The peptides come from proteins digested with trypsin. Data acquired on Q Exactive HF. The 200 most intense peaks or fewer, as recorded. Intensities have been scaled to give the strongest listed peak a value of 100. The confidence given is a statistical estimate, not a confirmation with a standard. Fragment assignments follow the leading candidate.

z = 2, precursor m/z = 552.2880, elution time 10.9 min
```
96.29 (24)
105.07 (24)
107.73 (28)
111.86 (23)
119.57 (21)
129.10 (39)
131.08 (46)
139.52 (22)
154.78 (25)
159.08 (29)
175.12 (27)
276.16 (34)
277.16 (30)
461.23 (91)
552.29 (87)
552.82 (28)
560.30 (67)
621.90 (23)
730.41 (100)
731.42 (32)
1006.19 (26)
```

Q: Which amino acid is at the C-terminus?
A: It is lysine (K).

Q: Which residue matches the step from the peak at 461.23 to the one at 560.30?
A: The peaks are 99.07 apart, matching valine (V) with residue mass 99.07.

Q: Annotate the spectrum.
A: 276.16 [y2] | 461.23 [y4] | 560.30 [y5] | 730.41 [y7] | 159.08 [b2] | 129.10 [y1-H2O] | 131.08 [a2]

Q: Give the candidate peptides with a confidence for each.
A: ASSQGLVGQEK - firm, 99%